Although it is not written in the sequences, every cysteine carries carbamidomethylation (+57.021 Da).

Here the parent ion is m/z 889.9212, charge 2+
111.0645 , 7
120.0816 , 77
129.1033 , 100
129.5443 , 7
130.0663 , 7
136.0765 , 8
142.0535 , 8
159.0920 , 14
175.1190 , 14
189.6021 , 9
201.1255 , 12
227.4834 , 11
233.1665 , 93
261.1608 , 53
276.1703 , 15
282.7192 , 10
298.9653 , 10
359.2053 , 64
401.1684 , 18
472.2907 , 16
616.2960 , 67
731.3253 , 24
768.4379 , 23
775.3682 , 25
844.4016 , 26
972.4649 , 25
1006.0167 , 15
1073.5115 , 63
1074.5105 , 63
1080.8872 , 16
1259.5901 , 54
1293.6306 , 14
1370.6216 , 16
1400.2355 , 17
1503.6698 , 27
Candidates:
* FKDEWTQLDMFYR [99%]
Molecular formula: C83H115N19O23S
Theoretical neutral mass: 1777.8134 Da
Precursor error: +8.1 ppm
Protein match: L-aminoadipate-semialdehyde dehydrogenase-phosphopantetheinyl transferase (AASDHPPT, Q9NRN7)
Location: 163-175
Species: Homo sapiens
Peaks accounted for: 175.12 -> y1 +R | 616.30 -> y4 +MFY | 731.33 -> y5 +D | 844.40 -> y6 +L | 972.46 -> y7 +Q | 1073.51 -> y8 +T | 1259.59 -> y9 +W | 1503.67 -> y11 +DE | 276.17 -> b2 +FK | 1370.62 -> y10-H2O | 120.08 -> imm F | 136.08 -> imm Y | 159.09 -> imm W | 1074.51 -> y8 13C

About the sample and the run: Sample source (organism): Homo sapiens. Ion dissociation was performed by HCD.